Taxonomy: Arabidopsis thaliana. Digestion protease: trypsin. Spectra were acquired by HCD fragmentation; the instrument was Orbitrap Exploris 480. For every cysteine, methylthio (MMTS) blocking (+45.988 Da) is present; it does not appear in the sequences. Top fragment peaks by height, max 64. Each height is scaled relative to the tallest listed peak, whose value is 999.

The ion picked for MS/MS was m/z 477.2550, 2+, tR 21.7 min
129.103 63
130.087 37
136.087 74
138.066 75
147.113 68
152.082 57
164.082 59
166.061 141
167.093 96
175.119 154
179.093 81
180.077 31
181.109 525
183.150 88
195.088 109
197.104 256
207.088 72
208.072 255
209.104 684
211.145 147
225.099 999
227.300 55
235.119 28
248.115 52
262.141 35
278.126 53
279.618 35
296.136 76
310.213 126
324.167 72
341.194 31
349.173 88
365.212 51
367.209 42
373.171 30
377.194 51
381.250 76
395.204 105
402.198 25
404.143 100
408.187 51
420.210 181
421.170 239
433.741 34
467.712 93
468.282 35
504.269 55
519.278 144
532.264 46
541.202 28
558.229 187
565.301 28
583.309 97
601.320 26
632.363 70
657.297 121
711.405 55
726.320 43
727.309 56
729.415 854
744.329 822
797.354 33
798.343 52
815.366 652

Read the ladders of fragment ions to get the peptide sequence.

The precursor at m/z 477.2550 with charge 2+ has a neutral mass of 952.495 Da.

y-ion ladder, read starting at the C-terminus, from H2O plus a proton (19.018):
y1 147.113: +128.095 = K
y2 262.141: +115.028 = D
y3 349.173: +87.032 = S
y4 420.210: +71.037 = A
y5 519.278: +99.068 = V
y6 632.363: +113.085 = L/I
y7 729.415: +97.052 = P
Spacing between the final y ion and MH+: 224.09 = possibly H + S (order not shown)

Partial sequence: [224.09 Da]PLVASDK. Mass does not tell L from I, so L stands for either.

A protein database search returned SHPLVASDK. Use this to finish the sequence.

Gap 224.09 -> SH (224.091)
Its calculated mass is 952.498 Da, and the precursor gives 952.495.

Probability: 0.99
Interpreted peaks: 129.103 (y(1)-H2O), 130.087 (y(1)-NH3), 147.113 (y(1)), 197.104 (a(2)), 207.088 (b(2)-H2O), 225.099 (b(2)), 262.141 (y(2)), 310.213 (int PLV), 349.173 (y(3)), 365.212 (y(7)++), 373.171 (int VASD), 381.250 (int PLVA), 402.198 (y(4)-H2O), 420.210 (y(4)), 433.741 (y(8)++), 468.282 (int PLVAS), 519.278 (y(5)), 583.309 (int PLVASD), 632.363 (y(6)), 711.405 (y(7)-H2O), 729.415 (y(7))